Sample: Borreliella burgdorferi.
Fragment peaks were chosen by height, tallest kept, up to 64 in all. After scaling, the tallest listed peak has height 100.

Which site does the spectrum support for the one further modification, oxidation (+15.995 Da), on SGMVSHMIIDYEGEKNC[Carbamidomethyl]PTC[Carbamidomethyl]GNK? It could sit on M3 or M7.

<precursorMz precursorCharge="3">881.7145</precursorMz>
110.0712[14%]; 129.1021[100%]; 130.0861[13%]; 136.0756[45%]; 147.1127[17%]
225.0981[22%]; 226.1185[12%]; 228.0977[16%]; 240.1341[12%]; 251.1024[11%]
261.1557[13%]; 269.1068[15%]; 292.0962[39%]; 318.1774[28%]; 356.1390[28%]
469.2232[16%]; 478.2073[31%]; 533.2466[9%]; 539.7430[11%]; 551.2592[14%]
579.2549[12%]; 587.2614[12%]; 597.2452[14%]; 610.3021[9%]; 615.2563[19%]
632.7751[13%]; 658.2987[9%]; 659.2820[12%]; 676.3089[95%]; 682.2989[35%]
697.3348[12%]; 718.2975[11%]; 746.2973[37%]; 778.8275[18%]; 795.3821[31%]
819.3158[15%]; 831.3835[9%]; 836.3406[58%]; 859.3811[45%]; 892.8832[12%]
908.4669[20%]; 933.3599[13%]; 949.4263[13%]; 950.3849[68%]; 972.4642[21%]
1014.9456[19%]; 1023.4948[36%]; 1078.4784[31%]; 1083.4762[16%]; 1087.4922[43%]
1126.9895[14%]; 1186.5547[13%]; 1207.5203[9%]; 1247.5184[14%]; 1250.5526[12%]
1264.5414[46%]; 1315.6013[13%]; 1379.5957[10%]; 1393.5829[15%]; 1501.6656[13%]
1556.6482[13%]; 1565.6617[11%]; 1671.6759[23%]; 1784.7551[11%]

With the modification at M3, the peptide reads SGM[Oxidation]VSHMIIDYEGEKNC[Carbamidomethyl]PTC[Carbamidomethyl]GNK. b3 at 292.0962, b6 at 615.2563 and y17^2 at 1014.9456 can be matched with the modification on M3, but not with it on M7.

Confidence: high, 99%
Ion assignments:
imm H 110.0712
y1-H2O 129.1021
y1-NH3 130.0861
imm Y 136.0756
y1 147.1127
internal-SH 225.0981
b3-CH4SO 228.0977
y2 261.1557
internal-HM 269.1068
b3 292.0962
y3 318.1774
internal-SHM 356.1390
internal-SHMI 469.2232
y9^2 539.7430
b6-CH4SO 551.2592
y5 579.2549
a6 587.2614
b6-H2O 597.2452
b6 615.2563
y11^2 632.7751
y6-H2O 658.2987
y6-NH3 659.2820
y6 676.3089
b7-CH4SO 682.2989
a7 718.2975
b7 746.2973
y13^2 778.8275
b8-CH4SO 795.3821
y7-NH3 819.3158
a8 831.3835
y7 836.3406
b8 859.3811
y15^2 892.8832
b9-CH4SO 908.4669
y8-NH3 933.3599
y16^2 949.4263
y8 950.3849
b9 972.4642
y17^2 1014.9456
b10-CH4SO 1023.4948
y9 1078.4784
b19^2 1083.4762
b10 1087.4922
y19^2 1126.9895
b11-CH4SO 1186.5547
y10 1207.5203
y11-NH3 1247.5184
b11 1250.5526
y11 1264.5414
b12-CH4SO 1315.6013
b12 1379.5957
y12 1393.5829
b14-CH4SO 1501.6656
y13 1556.6482
b14 1565.6617
y14 1671.6759
y15 1784.7551